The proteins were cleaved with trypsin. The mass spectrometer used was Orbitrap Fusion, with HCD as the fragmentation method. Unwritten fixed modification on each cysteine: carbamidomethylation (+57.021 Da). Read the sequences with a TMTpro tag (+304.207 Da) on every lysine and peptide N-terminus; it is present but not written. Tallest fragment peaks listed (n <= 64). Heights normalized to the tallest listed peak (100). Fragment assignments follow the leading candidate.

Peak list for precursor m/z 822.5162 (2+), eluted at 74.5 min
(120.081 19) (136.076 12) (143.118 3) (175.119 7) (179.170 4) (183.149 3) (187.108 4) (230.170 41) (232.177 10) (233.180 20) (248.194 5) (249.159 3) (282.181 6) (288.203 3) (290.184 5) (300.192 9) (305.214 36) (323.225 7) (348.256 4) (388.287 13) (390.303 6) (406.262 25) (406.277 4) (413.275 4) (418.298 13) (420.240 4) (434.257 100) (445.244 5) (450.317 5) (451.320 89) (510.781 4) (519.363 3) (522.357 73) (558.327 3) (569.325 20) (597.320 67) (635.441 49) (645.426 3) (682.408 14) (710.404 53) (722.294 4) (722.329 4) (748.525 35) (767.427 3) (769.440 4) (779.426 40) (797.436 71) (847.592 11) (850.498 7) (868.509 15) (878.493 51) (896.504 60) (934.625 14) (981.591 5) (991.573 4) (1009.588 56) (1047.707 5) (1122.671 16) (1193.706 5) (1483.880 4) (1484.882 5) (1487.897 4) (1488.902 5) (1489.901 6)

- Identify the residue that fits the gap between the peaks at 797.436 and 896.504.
  Spacing 99.068 -> valine (V), residue mass 99.068.

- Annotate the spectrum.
  434.257 b(1) | 451.320 y(1) | 522.357 y(2) | 797.436 b(4) | 597.320 b(2) | 896.504 b(5) | 1009.588 b(6) | 710.404 b(3) | 878.493 b(5)-H2O | 635.441 y(3) | 779.426 b(4)-H2O | 305.214 intact tag | 748.525 y(4) | 406.262 a(1) | 569.325 a(2) | 1122.671 b(7) | 868.509 a(5) | 682.408 a(3) | 934.625 y(6) | 136.076 Y immonium | 847.592 y(5) | 300.192 int(LSV) | 282.181 int(LSV-H2O) | 1193.706 b(8) | 1047.707 y(7) | 981.591 a(6) | 991.573 b(6)-H2O | 769.440 a(4) | 413.275 int(LSVI) | 187.108 int(SV)

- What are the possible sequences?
  EYLSVIIAK 99%

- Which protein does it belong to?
  Contactin associated protein family member 4 (Cntnap4, A0ABK0L7V6), residues 1100 to 1108.

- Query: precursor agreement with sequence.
  Calc. m/z 822.5150, error +1.4 ppm.

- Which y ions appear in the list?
  y1, y2, y3, y4, y5, y6 and y7.